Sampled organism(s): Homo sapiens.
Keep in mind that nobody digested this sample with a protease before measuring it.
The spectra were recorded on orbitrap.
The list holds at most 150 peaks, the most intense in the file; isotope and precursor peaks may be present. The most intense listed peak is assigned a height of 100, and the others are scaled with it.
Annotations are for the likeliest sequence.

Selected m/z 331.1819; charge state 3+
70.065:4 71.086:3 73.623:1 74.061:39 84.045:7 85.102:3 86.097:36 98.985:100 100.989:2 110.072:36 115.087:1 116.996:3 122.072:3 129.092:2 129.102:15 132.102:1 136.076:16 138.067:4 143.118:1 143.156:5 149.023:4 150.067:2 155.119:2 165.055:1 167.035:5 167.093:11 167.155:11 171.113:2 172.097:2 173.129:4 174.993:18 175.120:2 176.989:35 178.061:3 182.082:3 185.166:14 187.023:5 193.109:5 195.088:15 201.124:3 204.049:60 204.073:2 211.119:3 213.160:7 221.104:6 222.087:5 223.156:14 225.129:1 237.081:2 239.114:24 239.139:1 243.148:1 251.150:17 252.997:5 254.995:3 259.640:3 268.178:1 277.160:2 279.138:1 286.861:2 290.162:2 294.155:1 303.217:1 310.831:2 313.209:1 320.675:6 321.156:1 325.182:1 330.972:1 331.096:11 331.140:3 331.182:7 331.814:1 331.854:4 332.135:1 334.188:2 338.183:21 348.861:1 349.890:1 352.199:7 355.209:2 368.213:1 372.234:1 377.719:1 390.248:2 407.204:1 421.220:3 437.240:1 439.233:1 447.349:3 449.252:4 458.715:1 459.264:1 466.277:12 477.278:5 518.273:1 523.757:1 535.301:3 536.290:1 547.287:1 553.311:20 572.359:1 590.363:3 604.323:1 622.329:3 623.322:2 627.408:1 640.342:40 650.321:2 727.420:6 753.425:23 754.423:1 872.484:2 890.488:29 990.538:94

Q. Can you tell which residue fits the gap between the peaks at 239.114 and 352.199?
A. The distance between the peaks is 113.085, which fits the residue mass of leucine or isoleucine (L/I), 113.084.

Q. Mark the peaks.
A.
- y1, 182.082
- y2, 338.183
- y3, 466.277
- y4, 553.311
- y4++, 277.160
- y5, 640.342
- y5++, 320.675
- y6, 753.425
- y7, 890.488
- b2, 239.114
- b3, 352.199
- b4, 439.233
- y2-NH3, 321.156
- y3-NH3, 449.252
- y3-NH3++, 225.129
- y4-H2O, 535.301
- y4-NH3, 536.290
- y5-H2O, 622.329
- y5-NH3, 623.322
- y6-H2O++, 368.213
- y7-H2O, 872.484
- b2-H2O, 221.104
- b3-H2O, 334.188
- b4-H2O, 421.220
- a1, 74.061
- a2, 211.119
- precursor-H2O+++, 325.182
- precursor+++, 331.182
- int SKR, 372.234
- Imm-L/I, 86.097
- Imm-H, 110.072
- Imm-Y, 136.076
- y6 M+1, 754.423

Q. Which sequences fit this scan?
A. THLSSKRY
How sure: confident, 99%
Competing matches: nothing close

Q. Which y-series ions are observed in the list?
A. y1, y2, y3, y4, y5, y6 and y7.

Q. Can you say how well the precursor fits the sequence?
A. Theory gives m/z 331.1822; the error is then -0.8 ppm.

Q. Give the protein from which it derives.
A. L-dopachrome tautomerase (DCT, P40126), residues 508 to 515.

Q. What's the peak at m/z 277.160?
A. That's y4++ at m/z 277.160, in other words the last 4 residues (SKRY), charge 2+.